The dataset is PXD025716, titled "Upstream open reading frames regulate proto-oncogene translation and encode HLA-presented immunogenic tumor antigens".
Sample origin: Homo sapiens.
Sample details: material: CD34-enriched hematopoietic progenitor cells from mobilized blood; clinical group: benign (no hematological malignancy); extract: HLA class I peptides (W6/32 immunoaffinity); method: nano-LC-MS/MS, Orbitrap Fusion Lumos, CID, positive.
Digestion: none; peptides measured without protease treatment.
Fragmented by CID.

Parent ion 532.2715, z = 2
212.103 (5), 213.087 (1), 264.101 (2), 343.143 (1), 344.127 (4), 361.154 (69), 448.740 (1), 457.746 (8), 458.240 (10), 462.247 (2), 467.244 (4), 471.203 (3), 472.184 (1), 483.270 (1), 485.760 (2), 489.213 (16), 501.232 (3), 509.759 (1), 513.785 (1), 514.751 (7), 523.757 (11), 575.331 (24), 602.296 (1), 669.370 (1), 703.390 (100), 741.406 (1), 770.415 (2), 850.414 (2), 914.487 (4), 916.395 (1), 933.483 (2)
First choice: GRTFIQPNM
Assignment confidence: confident
Lower-ranked matches: n/a
Formula: C46H74N14O13S; Calculated mass: 1062.5280 Da; Precursor mass error: +0.4 ppm; Matched intensity: 87%; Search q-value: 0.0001; Observed mass: 1062.528 Da
Fragment matches: 264.10 = y2 +NM | 361.15 = y3 +P | 489.21 = y4 +Q | 602.30 = y5 +I | 850.41 = y7 +TF | 462.25 = b4 | 575.33 = b5 +I | 703.39 = b6 +Q | 914.49 = b8 +PN | 457.75 = b8^2 | 343.14 = y3-H2O | 344.13 = y3-NH3 | 471.20 = y4-H2O | 472.18 = y4-NH3 | 448.74 = b8-H2O^2 | 523.76 = precursor-NH3^2 | 212.10 = internal PN